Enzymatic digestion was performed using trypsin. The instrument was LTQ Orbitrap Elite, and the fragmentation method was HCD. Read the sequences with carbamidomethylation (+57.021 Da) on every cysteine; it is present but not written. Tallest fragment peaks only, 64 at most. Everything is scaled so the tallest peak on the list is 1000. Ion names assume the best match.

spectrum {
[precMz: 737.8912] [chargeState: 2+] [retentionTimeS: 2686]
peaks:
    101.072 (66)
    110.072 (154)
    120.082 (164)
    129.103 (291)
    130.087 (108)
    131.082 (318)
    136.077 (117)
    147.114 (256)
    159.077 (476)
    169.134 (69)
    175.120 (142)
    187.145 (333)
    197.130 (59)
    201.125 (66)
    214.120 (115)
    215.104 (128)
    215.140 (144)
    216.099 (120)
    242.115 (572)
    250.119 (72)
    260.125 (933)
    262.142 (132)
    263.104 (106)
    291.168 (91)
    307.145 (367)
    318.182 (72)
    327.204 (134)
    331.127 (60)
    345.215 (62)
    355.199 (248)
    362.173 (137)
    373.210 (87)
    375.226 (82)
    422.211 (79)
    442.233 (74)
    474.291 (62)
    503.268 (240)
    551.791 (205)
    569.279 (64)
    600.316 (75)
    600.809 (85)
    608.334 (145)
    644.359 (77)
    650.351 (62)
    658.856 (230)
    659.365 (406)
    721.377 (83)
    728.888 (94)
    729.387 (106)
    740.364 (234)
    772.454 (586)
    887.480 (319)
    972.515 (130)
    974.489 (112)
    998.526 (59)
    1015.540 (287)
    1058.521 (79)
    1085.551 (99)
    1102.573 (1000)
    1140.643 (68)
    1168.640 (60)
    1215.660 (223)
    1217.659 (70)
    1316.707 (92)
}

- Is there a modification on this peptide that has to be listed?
  No, none.

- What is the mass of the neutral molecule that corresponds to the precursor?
  The m/z less the proton mass (1.00728), all multiplied by 2, is 1473.768 Da.

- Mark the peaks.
  101.072: immonium Q | 129.103: y1-H2O | 130.087: y1-NH3 | 131.082: a2 | 147.114: y1 | 159.077: b2 | 169.134: internal-PV-CO | 187.145: internal-TL-CO | 197.130: internal-PV | 201.125: internal-LS | 215.140: internal-TL | 216.099: internal-SQ | 242.115: b3-H2O | 260.125: b3 | 307.145: y2 | 331.127: internal-SQD | 345.215: a4 | 355.199: b4-H2O | 373.210: b4 | 442.233: b5-H2O | 503.268: y4 | 551.791: y9++ | 608.334: y10++ | 658.856: y11++ | 659.365: y5 | 728.888: prec-H2O++ | 729.387: prec-H2O++ isotope | 772.454: y6 | 887.480: y7 | 972.515: b9 | 1015.540: y8 | 1085.551: y9-NH3 | 1102.573: y9 | 1140.643: a11 | 1168.640: b11 | 1215.660: y10 | 1316.707: y11

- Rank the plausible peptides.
  SATLSQDIRPVCK
Probability: 0.99

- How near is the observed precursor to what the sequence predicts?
  The calculated m/z equals 737.8878; accordingly, the error equals +4.7 ppm.

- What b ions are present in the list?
  b2, b3, b4, b9 and b11.